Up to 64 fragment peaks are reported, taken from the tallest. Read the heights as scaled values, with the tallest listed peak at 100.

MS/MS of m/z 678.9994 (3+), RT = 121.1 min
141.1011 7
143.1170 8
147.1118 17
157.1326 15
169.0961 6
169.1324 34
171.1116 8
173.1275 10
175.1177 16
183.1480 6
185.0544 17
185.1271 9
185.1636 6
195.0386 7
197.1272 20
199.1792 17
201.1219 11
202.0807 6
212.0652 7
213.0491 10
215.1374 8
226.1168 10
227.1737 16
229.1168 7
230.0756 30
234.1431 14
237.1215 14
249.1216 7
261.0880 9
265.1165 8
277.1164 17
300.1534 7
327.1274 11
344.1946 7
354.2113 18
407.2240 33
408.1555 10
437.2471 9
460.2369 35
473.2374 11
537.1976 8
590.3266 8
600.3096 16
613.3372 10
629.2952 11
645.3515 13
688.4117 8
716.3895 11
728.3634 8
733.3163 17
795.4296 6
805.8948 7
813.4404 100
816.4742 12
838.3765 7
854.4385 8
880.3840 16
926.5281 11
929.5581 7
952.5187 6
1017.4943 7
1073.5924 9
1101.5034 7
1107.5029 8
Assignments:
y1	147.11
y2	234.14
y4	460.24
y6	645.35
y7	716.39
y8	813.44
y8^2+	407.22
y9	926.53
y10	1073.59
b2	230.08
b3	327.13
y8-H2O	795.43
b2-H2O	212.07
b2-NH3	213.05
a2	202.08
PAG internal	226.12
PVF internal	344.19
PAGK internal	354.21
FEM internal	408.16
PVFE internal	473.24
FEME internal	537.20
PVFEME internal	733.32
Peptide candidates: {"DNPVFEMEFLPAGKPESK": "firm"}
Elemental formula: C92H139N21O29S | Calculated monoisotopic mass: 2033.9768 Da | Mass error: -0.2 ppm | Share of listed intensity explained: 47% | Protein's organism: Sparus aurata | Residues whose order the peaks leave open: D1-N2, V4-E8, G13-K14, P15-E16

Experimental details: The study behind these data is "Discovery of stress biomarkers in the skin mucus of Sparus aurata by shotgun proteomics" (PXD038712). Organism(s): Sparus aurata. Conditions of this sample: material: skin mucus; treatment: hypoxia. Peptides were generated by digestion with trypsin. Acquisition instrument: Q Exactive.